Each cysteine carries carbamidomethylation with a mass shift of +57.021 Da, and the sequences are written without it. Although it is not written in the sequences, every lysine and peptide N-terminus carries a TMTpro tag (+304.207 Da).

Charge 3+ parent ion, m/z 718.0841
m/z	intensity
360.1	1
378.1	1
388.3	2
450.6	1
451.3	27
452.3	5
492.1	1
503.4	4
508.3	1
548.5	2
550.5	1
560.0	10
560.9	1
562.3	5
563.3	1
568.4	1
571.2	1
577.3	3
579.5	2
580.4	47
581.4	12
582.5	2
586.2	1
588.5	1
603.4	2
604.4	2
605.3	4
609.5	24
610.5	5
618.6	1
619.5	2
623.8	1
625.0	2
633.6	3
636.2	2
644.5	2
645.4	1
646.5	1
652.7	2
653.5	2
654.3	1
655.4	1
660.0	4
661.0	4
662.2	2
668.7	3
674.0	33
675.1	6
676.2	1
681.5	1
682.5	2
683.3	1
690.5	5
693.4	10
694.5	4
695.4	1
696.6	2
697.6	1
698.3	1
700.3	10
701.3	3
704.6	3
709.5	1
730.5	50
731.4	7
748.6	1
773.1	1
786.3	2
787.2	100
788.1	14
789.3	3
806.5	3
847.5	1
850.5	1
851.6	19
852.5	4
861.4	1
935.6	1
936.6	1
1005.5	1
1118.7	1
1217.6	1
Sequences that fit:
  ESQVQELVELIEK [99%]
PTMs: only the fixed ones | Molecular formula: C83[13C]14H164N18[15N]4O31 | Calculated mass: 2151.2284 Da | Precursor mass error: +1.0 ppm | Share of listed intensity explained: 69% | Cleavages seen: 6 of 12 | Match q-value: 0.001 | Precursor neutral mass: 2151.230 Da
Annotated peaks: 787.2 -> b11++ | 730.5 -> b10++ | 580.4 -> y2+ | 674.0 -> b9++ | 451.3 -> y1+ | 609.5 -> b8++ | 851.6 -> b12++ | 581.4 -> y2+ isotope | 560.0 -> b7++ | 693.4 -> y3+ | 562.3 -> y2-H2O+ | 452.3 -> y1+ isotope | 694.5 -> y3+ isotope | 806.5 -> y4+ | 563.3 -> y2-H2O+ isotope

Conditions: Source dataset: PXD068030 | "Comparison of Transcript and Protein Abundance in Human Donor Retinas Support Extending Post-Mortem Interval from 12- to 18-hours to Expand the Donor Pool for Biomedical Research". organism=Homo sapiens. The proteins were cleaved with trypsin. MS/MS on Orbitrap Eclipse, fragmentation by CID. Fragment m/z values are accurate only to about 0.5.